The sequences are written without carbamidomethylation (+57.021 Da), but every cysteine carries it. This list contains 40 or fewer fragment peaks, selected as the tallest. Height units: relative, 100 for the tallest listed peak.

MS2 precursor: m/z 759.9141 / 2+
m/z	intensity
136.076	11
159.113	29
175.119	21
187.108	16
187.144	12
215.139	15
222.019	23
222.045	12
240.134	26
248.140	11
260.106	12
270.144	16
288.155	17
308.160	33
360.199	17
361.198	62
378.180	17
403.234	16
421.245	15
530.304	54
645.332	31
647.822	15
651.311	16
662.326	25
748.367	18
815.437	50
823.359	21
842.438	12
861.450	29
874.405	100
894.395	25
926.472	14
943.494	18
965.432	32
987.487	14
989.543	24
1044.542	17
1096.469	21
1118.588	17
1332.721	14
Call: SVTLEKLEQLCAK
Reliability: secure
Mods: only the fixed ones
Calculated mass: 1517.8123 Da
Backbone bonds with an ion: 7 of 12
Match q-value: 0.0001
Organism: Cajanus cajan
Peak labels: a(2) = 159.113, b(2) = 187.108, b(3)-H2O = 270.144, b(3) = 288.155, y(3) = 378.180, y(6) = 748.367, y(7) = 861.450, y(8) = 989.543, y(9) = 1118.588, y(11) = 1332.721

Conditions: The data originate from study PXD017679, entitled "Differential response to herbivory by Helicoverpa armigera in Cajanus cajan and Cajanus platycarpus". Organism: Cajanus cajan. Sample details: material: leaf. Cleaved with trypsin. Mass spectrometer: Q Exactive HF.